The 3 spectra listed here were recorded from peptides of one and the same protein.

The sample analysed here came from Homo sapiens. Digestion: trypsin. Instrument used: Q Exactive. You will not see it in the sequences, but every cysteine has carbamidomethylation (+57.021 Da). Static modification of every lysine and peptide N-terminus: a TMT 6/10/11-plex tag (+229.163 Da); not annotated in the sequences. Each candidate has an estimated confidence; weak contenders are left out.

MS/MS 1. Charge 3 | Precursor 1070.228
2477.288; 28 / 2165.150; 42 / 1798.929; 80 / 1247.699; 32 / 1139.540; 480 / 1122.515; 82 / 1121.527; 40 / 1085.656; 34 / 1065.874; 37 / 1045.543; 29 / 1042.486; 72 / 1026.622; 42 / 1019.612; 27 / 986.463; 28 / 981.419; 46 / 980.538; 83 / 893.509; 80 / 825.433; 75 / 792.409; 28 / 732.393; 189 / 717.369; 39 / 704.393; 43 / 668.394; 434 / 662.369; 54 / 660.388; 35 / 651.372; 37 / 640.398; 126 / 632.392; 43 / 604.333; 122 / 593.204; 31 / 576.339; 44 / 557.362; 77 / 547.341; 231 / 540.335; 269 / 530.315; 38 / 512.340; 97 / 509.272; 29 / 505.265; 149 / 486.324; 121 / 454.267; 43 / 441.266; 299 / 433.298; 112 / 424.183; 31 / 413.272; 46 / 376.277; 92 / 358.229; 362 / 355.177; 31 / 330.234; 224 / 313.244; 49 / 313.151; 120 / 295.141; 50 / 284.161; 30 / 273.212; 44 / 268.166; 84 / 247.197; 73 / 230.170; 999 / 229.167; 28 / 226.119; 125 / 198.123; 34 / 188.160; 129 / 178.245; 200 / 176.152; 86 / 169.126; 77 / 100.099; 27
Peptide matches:
1. QM[Oxidation]VQPQSPVAVSQSKPGCYDNGK | 99%
Annotation:
2477.288; 28 (y19) / 2165.150; 42 (y16) / 1798.929; 80 (y12) / 1247.699; 32 (b10-CH4SO) / 1139.540; 480 (y8) / 1122.515; 82 (y8-NH3) / 1121.527; 40 (y8-H2O) / 1085.656; 34 (?) / 1065.874; 37 (?) / 1045.543; 29 (?) / 1042.486; 72 (y7) / 1026.622; 42 (?) / 1019.612; 27 (?) / 986.463; 28 (?) / 981.419; 46 (?) / 980.538; 83 (b7-CH4SO) / 893.509; 80 (b6-CH4SO) / 825.433; 75 (y5) / 792.409; 28 (?) / 732.393; 189 (b4) / 717.369; 39 (?) / 704.393; 43 (a4) / 668.394; 434 (b4-CH4SO) / 662.369; 54 (y4) / 660.388; 35 (internal SQSK) / 651.372; 37 (?) / 640.398; 126 (?) / 632.392; 43 (?) / 604.333; 122 (b3) / 593.204; 31 (internal PGCYD) / 576.339; 44 (a3) / 557.362; 77 (?) / 547.341; 231 (y3) / 540.335; 269 (b3-CH4SO) / 530.315; 38 (y3-NH3) / 512.340; 97 (internal KPG) / 509.272; 29 (internal PQSPV) / 505.265; 149 (b2) / 486.324; 121 (?) / 454.267; 43 (internal PVAVS) / 441.266; 299 (b2-CH4SO) / 433.298; 112 (y2) / 424.183; 31 (?) / 413.272; 46 (?) / 376.277; 92 (y1) / 358.229; 362 (b1) / 355.177; 31 (?) / 330.234; 224 (a1) / 313.244; 49 (?) / 313.151; 120 (internal PQS) / 295.141; 50 (internal PQS-H2O) / 284.161; 30 (internal SPV) / 273.212; 44 (?) / 268.166; 84 (internal PVA) / 247.197; 73 (?) / 230.170; 999 (tag ion) / 229.167; 28 (?) / 226.119; 125 (?) / 198.123; 34 (?) / 188.160; 129 (?) / 178.245; 200 (?) / 176.152; 86 (?) / 169.126; 77 (?) / 100.099; 27 (?)

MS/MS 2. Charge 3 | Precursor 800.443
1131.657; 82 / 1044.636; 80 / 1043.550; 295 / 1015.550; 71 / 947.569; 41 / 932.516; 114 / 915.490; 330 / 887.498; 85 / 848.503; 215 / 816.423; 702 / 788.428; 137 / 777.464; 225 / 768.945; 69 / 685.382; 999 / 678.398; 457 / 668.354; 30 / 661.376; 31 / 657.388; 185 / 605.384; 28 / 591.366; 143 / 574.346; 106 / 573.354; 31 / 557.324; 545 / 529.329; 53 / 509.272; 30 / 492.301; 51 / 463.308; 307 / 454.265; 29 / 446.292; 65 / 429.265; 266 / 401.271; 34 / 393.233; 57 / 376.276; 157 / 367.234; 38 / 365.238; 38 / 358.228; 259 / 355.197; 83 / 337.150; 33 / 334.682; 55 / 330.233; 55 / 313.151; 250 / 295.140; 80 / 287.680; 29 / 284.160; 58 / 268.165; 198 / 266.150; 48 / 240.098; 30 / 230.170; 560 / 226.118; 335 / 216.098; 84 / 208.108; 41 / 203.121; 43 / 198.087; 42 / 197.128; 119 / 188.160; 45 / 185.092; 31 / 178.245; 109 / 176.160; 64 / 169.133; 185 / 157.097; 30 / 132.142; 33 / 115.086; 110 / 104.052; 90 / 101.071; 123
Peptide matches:
1. QAQQMVQPQSPVAVSQSK | 99%
Annotation:
1131.657; 82 (y9) / 1044.636; 80 (?) / 1043.550; 295 (b7) / 1015.550; 71 (a7) / 947.569; 41 (y7) / 932.516; 114 (?) / 915.490; 330 (b6) / 887.498; 85 (a6) / 848.503; 215 (y6) / 816.423; 702 (b5) / 788.428; 137 (a5) / 777.464; 225 (y5) / 768.945; 69 (?) / 685.382; 999 (b4) / 678.398; 457 (y4) / 668.354; 30 (b4-NH3) / 661.376; 31 (y4-NH3) / 657.388; 185 (a4) / 605.384; 28 (?) / 591.366; 143 (y3) / 574.346; 106 (?) / 573.354; 31 (y3-H2O) / 557.324; 545 (b3) / 529.329; 53 (a3) / 509.272; 30 (internal PQSPV) / 492.301; 51 (?) / 463.308; 307 (y2) / 454.265; 29 (internal PVAVS) / 446.292; 65 (?) / 429.265; 266 (b2) / 401.271; 34 (a2) / 393.233; 57 (?) / 376.276; 157 (y1) / 367.234; 38 (internal PVAV) / 365.238; 38 (?) / 358.228; 259 (b1) / 355.197; 83 (internal SPVA) / 337.150; 33 (?) / 334.682; 55 (?) / 330.233; 55 (a1) / 313.151; 250 (internal PQS) / 295.140; 80 (internal PQS-H2O) / 287.680; 29 (?) / 284.160; 58 (internal SPV) / 268.165; 198 (internal PVA) / 266.150; 48 (internal SPV-H2O) / 240.098; 30 (?) / 230.170; 560 (tag ion) / 226.118; 335 (internal QP) / 216.098; 84 (internal QS) / 208.108; 41 (?) / 203.121; 43 (?) / 198.087; 42 (internal QS-H2O) / 197.128; 119 (internal PV) / 188.160; 45 (?) / 185.092; 31 (internal SP) / 178.245; 109 (?) / 176.160; 64 (?) / 169.133; 185 (internal PV-CO) / 157.097; 30 (internal SP-CO) / 132.142; 33 (?) / 115.086; 110 (?) / 104.052; 90 (imm. M) / 101.071; 123 (imm. Q)

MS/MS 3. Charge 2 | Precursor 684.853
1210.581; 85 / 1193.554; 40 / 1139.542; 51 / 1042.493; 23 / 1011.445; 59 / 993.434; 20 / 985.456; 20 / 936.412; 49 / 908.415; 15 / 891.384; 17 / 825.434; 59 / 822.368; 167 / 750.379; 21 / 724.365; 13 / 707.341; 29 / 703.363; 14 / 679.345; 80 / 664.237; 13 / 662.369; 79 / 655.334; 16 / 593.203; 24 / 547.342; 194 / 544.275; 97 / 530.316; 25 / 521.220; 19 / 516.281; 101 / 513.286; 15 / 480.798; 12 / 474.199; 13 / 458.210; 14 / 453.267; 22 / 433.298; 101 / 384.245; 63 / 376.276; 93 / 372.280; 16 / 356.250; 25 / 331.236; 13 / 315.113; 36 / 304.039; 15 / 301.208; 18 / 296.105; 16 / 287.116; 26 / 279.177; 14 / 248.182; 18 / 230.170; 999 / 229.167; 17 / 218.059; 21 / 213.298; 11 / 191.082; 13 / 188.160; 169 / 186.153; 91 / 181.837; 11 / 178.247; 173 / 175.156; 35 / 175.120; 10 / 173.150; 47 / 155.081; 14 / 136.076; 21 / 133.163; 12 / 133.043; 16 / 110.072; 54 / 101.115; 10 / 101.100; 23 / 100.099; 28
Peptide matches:
1. PGCYDNGK | 99%
Annotation:
1210.581; 85 (?) / 1193.554; 40 (?) / 1139.542; 51 (?) / 1042.493; 23 (y7) / 1011.445; 59 (?) / 993.434; 20 (b7) / 985.456; 20 (y6) / 936.412; 49 (b6) / 908.415; 15 (a6) / 891.384; 17 (?) / 825.434; 59 (y5) / 822.368; 167 (b5) / 750.379; 21 (?) / 724.365; 13 (?) / 707.341; 29 (b4) / 703.363; 14 (?) / 679.345; 80 (a4) / 664.237; 13 (?) / 662.369; 79 (y4) / 655.334; 16 (?) / 593.203; 24 (?) / 547.342; 194 (y3) / 544.275; 97 (b3) / 530.316; 25 (y3-NH3) / 521.220; 19 (?) / 516.281; 101 (a3) / 513.286; 15 (?) / 480.798; 12 (?) / 474.199; 13 (?) / 458.210; 14 (?) / 453.267; 22 (?) / 433.298; 101 (y2) / 384.245; 63 (b2) / 376.276; 93 (y1) / 372.280; 16 (?) / 356.250; 25 (a2) / 331.236; 13 (?) / 315.113; 36 (?) / 304.039; 15 (?) / 301.208; 18 (?) / 296.105; 16 (?) / 287.116; 26 (?) / 279.177; 14 (?) / 248.182; 18 (?) / 230.170; 999 (tag ion) / 229.167; 17 (?) / 218.059; 21 (?) / 213.298; 11 (?) / 191.082; 13 (?) / 188.160; 169 (?) / 186.153; 91 (?) / 181.837; 11 (?) / 178.247; 173 (?) / 175.156; 35 (?) / 175.120; 10 (?) / 173.150; 47 (?) / 155.081; 14 (?) / 136.076; 21 (imm. Y) / 133.163; 12 (?) / 133.043; 16 (imm. C(cam)) / 110.072; 54 (?) / 101.115; 10 (?) / 101.100; 23 (?) / 100.099; 28 (?)

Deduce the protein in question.
Fibronectin (FN1, P02751).